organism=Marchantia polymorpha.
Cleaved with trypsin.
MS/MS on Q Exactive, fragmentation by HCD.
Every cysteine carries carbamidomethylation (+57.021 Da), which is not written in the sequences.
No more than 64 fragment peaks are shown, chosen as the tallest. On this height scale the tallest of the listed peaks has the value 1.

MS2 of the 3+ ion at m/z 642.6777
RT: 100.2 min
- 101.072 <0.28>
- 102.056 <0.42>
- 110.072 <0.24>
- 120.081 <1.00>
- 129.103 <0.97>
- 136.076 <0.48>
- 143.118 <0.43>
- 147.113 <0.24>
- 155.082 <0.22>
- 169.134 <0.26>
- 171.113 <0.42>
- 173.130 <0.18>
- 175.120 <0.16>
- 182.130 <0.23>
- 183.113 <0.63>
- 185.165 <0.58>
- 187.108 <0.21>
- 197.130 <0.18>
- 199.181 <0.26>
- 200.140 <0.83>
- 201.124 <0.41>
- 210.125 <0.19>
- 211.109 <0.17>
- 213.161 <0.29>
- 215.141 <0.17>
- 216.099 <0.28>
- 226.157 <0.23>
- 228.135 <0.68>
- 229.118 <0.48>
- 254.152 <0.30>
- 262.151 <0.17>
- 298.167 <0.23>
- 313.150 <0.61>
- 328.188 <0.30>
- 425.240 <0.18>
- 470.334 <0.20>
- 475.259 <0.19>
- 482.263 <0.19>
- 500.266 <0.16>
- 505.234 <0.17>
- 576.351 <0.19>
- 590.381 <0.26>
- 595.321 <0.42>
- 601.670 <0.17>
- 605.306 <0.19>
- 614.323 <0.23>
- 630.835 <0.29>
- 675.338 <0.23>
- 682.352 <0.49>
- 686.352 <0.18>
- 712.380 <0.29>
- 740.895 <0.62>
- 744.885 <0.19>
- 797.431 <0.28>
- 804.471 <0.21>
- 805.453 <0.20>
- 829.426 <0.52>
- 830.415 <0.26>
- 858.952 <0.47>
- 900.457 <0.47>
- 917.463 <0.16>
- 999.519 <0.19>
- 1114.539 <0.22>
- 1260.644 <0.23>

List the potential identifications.
AVGLPEDTILLEAVQDSR (0.99)

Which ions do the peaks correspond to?
175.120: y1 | 262.151: y2 | 505.234: y4 | 675.338: y6 | 917.463: y8 | 744.885: y13++ | 171.113: b2 | 228.135: b3 | 682.352: b7 | 900.457: y8-NH3 | 614.323: y11-NH3++ | 210.125: b3-H2O | 143.118: a2 | 200.140: a3 | 101.072: imm Q | 102.056: imm E

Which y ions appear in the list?
y1, y2, y4, y6, y8 and y13.

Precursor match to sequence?
Computed m/z 642.6775, giving +0.4 ppm error.

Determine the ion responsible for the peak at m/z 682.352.
The peak at m/z 682.352 is assigned to b7, which represents the first 7 residues (AVGLPED), charge 1+.

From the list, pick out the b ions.
b2, b3 and b7.